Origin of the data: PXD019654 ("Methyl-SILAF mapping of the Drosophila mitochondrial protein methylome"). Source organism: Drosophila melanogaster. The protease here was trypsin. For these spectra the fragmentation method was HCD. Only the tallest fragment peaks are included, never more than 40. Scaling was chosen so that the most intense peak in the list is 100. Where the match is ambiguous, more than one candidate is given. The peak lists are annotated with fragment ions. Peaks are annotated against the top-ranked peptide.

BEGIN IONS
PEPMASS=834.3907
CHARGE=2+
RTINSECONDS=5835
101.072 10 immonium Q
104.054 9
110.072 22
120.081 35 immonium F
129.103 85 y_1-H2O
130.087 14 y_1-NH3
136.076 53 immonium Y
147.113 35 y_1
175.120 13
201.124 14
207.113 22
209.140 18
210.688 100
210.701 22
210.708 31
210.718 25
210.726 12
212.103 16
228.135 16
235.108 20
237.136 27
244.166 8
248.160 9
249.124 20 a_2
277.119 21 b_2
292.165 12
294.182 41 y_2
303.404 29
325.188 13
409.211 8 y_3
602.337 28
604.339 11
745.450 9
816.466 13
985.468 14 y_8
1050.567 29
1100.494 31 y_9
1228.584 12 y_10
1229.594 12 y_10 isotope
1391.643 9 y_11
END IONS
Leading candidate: EFYKDGQYDLDFK
Probability correct: 99%
Chemical formula: C78H106N16O25; Calculated mass: 1666.7515 Da; Share of listed intensity explained: 43%; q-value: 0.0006; Source protein: Enolase (Eno, P15007); Order taken from the database: E1-F2, G6-L10